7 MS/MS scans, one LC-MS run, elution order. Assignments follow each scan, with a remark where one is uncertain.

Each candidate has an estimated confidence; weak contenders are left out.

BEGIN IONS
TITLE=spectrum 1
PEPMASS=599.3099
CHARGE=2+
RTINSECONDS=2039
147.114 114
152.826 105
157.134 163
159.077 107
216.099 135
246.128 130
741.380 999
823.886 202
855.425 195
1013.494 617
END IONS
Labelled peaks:
y1 +K: 147.114
y7: 741.380
y8 +N: 855.425
y10 +GT: 1013.494
a2: 157.134
int(GT): 159.077
int(TN): 216.099
Best hit: ALGTNPTN[-17.0265]AEVK (0.35) or none of these (0.65)
Neutral mass: 1196.605 Da

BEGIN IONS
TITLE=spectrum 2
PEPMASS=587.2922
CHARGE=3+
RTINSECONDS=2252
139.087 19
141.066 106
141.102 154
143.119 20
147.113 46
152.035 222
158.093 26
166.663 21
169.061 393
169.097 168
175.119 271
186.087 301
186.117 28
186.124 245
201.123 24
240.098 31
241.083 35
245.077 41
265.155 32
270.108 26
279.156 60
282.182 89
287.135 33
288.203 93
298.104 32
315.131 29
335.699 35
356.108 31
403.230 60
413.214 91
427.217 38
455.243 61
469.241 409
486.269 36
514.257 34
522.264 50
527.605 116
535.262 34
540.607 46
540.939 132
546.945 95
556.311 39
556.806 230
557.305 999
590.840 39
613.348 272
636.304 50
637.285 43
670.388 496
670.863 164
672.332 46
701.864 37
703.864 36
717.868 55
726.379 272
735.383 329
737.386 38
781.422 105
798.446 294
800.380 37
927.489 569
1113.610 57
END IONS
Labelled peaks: no assignments
Best hit: no confident match
Neutral mass: 1758.855 Da

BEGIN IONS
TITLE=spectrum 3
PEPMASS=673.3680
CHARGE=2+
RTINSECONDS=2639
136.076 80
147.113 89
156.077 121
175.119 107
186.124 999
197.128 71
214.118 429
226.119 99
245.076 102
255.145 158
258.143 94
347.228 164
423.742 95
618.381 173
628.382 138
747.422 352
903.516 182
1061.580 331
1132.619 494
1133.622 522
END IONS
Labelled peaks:
y1 +K: 147.113
y3 +SI: 347.228
y6 +GTL: 618.381
y7 +E: 747.422
y8 +K[+27.9949]: 903.516
y10 +GT: 1061.580
y11 +A: 1132.619
b2 +NV: 214.118
a2: 186.124
int(TK[+27.9949]): 258.143
y11 M+1: 1133.622
Best hit: NVAGTK[+27.9949]EGTLSIK (0.90)
Theoretical neutral mass: 1344.7249 Da | Mass error: -2.6 ppm | Source protein: Titin (Ttn, A2ASS6) | Location: 21848-21860 | Protein's organism: Mus musculus | Neutral mass: 1344.721 Da

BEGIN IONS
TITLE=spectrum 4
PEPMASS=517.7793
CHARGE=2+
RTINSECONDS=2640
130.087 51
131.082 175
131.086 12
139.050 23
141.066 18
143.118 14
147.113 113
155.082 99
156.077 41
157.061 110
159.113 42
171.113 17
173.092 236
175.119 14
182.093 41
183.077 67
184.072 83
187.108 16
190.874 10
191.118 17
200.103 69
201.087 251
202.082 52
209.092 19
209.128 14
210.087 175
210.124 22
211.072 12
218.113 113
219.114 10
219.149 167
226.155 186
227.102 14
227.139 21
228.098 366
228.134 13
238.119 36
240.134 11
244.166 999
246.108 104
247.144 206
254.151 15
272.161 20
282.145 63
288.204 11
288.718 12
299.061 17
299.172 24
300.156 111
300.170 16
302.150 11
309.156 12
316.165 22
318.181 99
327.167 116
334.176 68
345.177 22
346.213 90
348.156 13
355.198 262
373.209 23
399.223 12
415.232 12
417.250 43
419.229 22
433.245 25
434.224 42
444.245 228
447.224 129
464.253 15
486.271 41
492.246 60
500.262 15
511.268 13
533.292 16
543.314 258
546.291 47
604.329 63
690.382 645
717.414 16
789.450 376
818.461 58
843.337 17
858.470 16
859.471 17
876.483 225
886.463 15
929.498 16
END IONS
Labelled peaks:
y1 +K: 147.113
y2 +P: 244.166
y3 +E: 373.209
y4 +A: 444.245
y5 +V: 543.314
y5++: 272.161
y6 +F: 690.382
y7 +V: 789.450
y8 +S: 876.483
b2 +[+57.0215]-TS: 246.108
b3 +V: 345.177
b4 +F: 492.246
y1-NH3: 130.087
y2-H2O: 226.155
y2-NH3: 227.139
y3-H2O: 355.198
y8-H2O: 858.470
b2-H2O: 228.098
b3-H2O: 327.167
a1: 131.082
a2: 218.113
a4: 464.253
int(VA-CO): 143.118
int(SV-CO): 159.113
int(VA): 171.113
int(AE-CO): 173.092
int(AE-H2O): 183.077
int(SV): 187.108
int(AE): 201.087
int(EP-H2O): 209.092
int(VF-CO): 219.149
int(EP): 227.102
int(VF): 247.144
int(VAE-H2O): 282.145
int(VAE): 300.156
int(SVF-H2O): 316.165
int(FVA): 318.181
int(SVF): 334.176
int(VFV): 346.213
int(VFVA): 417.250
int(SVFV): 433.245
int(FVAE): 447.224
a2 M+1: 219.114
y8-H2O M+1: 859.471
Best hit: [+57.0215]-TSVFVAEPK (0.90)
Theoretical neutral mass: 1033.5444 Da | Mass error: -0.4 ppm | Neutral mass: 1033.544 Da

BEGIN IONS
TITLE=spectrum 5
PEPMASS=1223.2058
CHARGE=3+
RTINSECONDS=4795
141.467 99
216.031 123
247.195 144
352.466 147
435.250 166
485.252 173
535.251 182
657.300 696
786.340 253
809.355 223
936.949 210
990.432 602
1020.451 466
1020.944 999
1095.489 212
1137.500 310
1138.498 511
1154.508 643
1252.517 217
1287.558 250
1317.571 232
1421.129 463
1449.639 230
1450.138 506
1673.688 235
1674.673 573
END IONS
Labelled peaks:
y3 +FYR: 485.252
y5 +GD: 657.300
y6 +E: 786.340
y8 +GF: 990.432
y9 +F: 1137.500
y10 +D: 1252.517
y15: 1673.688
y19++: 1020.451
y25++: 1287.558
y28++ +PP[+15.9949]G: 1421.129
y29++ +G: 1449.639
b10-H2O: 809.355
int(PP[+15.9949]GPP[+15.9949]G): 535.251
y19++ M+1: 1020.944
y29++ M+1: 1450.138
Best hit: GSQGSQGPAGPP[+15.9949]GPP[+15.9949]GPP[+15.9949]GPP[+15.9949]GVSGGGYDFGFEGDFYR (0.25) or none of these (0.75)
Neutral mass: 3666.596 Da

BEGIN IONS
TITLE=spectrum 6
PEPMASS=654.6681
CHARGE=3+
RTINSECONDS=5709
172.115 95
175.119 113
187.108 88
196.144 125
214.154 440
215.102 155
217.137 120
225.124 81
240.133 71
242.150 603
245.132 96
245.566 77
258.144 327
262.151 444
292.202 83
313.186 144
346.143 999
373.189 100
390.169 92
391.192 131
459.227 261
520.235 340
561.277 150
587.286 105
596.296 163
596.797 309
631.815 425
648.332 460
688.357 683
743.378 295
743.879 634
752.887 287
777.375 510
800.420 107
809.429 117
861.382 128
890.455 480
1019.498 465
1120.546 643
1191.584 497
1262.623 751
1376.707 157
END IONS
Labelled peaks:
y1 +R: 175.119
y2 +S: 262.151
y3 +E: 391.192
y4 +E: 520.235
y5 +K: 648.332
y6 +E: 777.375
y7 +L: 890.455
y8 +E: 1019.498
y9 +T: 1120.546
y10 +A: 1191.584
y10++: 596.296
y11 +A: 1262.623
y11++: 631.815
y12++ +I: 688.357
b2 +[+27.9949]-SV: 215.102
b3 +M: 346.143
b4 +L: 459.227
b5 +Q: 587.286
y13-H2O++: 743.378
y13-NH3++: 743.879
y14-NH3++: 800.420
a2: 187.108
int(LQ-CO): 214.154
int(ML-CO): 217.137
int(EK-H2O): 240.133
int(LQ): 242.150
int(ML): 245.132
int(EK): 258.144
int(QIA): 313.186
int(MLQ): 373.189
Best hit: [+27.9949]-SVMLQIAATELEKEESR (0.80) or S[+27.9949]VMLQIAATELEKEESR (0.10) or none of these (0.10)
The doubt is over which residue is modified.
Source protein: Troponin I, fast skeletal muscle (Tnni2, P13412) | Location: 20-36 | Protein's organism: Mus musculus | Neutral mass: 1960.982 Da

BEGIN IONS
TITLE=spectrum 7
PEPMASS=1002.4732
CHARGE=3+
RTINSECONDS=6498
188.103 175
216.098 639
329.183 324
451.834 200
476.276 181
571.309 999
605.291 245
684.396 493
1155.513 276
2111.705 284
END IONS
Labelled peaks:
y6: 605.291
y10: 1155.513
b2 +[+57.0215]-SA: 216.098
b3 +I: 329.183
b5 +LE: 571.309
b6 +I: 684.396
a2: 188.103
Best hit: [+57.0215]-SAILEILSSTVEDSGQYNC[+57.0215]YIENASGK (0.40) or none of these (0.60)
Neutral mass: 3004.398 Da

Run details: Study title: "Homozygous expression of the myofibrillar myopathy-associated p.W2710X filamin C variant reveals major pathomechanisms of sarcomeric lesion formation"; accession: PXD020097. This one is from Mus musculus. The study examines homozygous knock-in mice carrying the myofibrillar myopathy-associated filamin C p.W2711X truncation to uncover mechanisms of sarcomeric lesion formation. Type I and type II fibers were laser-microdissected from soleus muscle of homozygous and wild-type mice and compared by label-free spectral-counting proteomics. Conditions of this sample: material: soleus muscle fiber sarcoplasm, laser-microdissected; extract: tryptic digest. The enzyme used for digestion was trypsin. Acquisition instrument: Q Exactive.